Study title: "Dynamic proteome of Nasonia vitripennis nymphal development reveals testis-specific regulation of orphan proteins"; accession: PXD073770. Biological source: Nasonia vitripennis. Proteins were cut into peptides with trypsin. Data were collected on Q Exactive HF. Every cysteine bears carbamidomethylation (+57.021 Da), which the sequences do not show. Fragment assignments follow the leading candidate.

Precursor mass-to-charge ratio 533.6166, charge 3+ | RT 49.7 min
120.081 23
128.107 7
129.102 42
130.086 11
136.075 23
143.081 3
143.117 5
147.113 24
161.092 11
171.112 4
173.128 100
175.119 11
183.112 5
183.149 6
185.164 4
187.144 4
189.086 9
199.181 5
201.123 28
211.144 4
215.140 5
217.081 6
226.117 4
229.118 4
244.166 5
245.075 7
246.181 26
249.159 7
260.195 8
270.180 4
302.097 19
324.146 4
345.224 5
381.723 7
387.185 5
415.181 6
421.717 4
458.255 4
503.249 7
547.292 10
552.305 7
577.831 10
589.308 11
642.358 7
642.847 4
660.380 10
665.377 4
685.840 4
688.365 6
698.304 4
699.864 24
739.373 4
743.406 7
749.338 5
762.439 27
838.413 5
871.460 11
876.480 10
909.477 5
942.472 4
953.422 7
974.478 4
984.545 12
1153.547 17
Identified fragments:
147.113 y1
246.181 y2
458.255 y4
743.406 y6
871.460 y7
984.545 y8
577.831 y10(2+)
699.864 y12(2+)
201.123 b2
129.102 y1-H2O
130.086 y1-NH3
183.112 b2-H2O
173.128 a2
302.097 internal-DEG
415.181 internal-IDEG
Suggested sequence: SIDEGLLQERPDVK
P(correct): 0.99
PTMs: none
Formula: C68H115N19O25
Monoisotopic mass: 1597.8312 Da
Precursor error: -2.0 ppm
Matched intensity: 48%
Cleavages seen: 8 of 13
Precursor neutral mass: 1597.828 Da
Order taken from the database: S1-I2, D3-E4, G5-L6, E9-R10, P11-D12